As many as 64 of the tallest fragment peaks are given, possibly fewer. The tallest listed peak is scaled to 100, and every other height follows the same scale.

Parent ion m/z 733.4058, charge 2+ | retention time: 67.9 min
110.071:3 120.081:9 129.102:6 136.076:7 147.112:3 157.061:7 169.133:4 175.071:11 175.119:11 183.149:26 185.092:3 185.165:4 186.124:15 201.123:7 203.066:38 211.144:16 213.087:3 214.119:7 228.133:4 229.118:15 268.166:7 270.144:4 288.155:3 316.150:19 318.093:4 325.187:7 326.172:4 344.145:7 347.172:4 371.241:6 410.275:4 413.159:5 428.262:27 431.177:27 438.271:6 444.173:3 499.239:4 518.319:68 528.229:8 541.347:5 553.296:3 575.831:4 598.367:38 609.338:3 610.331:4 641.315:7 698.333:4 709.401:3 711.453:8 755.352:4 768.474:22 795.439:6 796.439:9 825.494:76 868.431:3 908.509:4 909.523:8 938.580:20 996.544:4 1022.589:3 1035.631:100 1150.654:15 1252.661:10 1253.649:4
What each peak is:
m/z 175.119: y1 +R
m/z 371.241: y3 +PV
m/z 428.262: y4 +G
m/z 541.347: y5 +I
m/z 598.367: y6 +G
m/z 711.453: y7 +I
m/z 768.474: y8 +G
m/z 825.494: y9 +G
m/z 938.580: y10 +L
m/z 1035.631: y11 +P
m/z 518.319: y11(2+)
m/z 1150.654: y12 +D
m/z 575.831: y12(2+)
m/z 203.066: b2 +SD
m/z 316.150: b3 +L
m/z 431.177: b4 +D
m/z 528.229: b5 +P
m/z 641.315: b6 +L
m/z 698.333: b7 +G
m/z 755.352: b8 +G
m/z 175.071: a2
m/z 288.155: a3
m/z 183.149: internal-PL-CO
m/z 185.092: internal-DP-CO
m/z 201.123: internal-DL-CO
m/z 211.144: internal-PL
m/z 213.087: internal-DP
m/z 228.133: internal-LGG
m/z 229.118: internal-DL
m/z 268.166: internal-PLG
m/z 325.187: internal-PLGG
m/z 326.172: internal-LDP
m/z 344.145: internal-DLD
m/z 438.271: internal-PLGGI
Suggested sequence: SDLDPLGGIGIGPVR
Reliability: almost certain
Modified residues: none
Formula: C64H108N18O21
Calculated monoisotopic mass: 1464.7936 Da
Error: +2.3 ppm
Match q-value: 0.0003
Taxon: Psylliodes chrysocephalus
Observed mass: 1464.797 Da

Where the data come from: The specimen is from Psylliodes chrysocephalus. Sample conditions: material: whole body, adult females (pool of 4). The enzyme used for digestion was trypsin. The instrument was Q Exactive, and the fragmentation method was HCD.